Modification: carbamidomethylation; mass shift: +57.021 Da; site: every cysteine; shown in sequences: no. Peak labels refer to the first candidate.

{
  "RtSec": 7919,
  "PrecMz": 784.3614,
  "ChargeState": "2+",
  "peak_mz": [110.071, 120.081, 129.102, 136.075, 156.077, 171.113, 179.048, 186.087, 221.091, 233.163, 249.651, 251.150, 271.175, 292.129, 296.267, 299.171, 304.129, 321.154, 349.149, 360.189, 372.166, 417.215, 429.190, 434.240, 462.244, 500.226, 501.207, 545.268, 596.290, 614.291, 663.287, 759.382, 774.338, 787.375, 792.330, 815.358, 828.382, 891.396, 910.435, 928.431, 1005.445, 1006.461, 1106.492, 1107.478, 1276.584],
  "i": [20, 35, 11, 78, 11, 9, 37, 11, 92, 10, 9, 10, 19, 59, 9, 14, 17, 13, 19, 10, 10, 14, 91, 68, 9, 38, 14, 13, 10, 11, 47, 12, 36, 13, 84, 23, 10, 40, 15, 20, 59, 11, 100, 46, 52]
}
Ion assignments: 110.071 [imm H] | 136.075 [imm Y] | 171.113 [internal GL] | 179.048 [y1] | 186.087 [internal GAG] | 221.091 [b2] | 251.150 [internal HL] | 292.129 [b3] | 299.171 [internal GAGL] | 321.154 [a4] | 349.149 [b4] | 372.166 [internal YAH] | 429.190 [y3] | 500.226 [y4] | 501.207 [internal EYAH] | 545.268 [b6-H2O] | 663.287 [y5] | 792.330 [y6] | 891.396 [y7] | 1005.445 [y8] | 1106.492 [y9] | 1276.584 [b12]
Sequence: YGAGLTNVEYAHLC (prob. 0.99)
Chemical formula: C69H102N18O22S
Theoretical neutral mass: 1566.7137 Da
Backbone bonds with an ion: 12 of 13
Protein match: Acyl-CoA dehydrogenase family member 10 (ACAD10, Q6JQN1)
Position in protein: 728-741
Observed mass: 1566.708 Da

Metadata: Sample origin: Homo sapiens. Conditions of this sample: material: colorectal tissue, microdissected cells (FFPE); clinical group: normal mucosa. Fragmentation mode: HCD.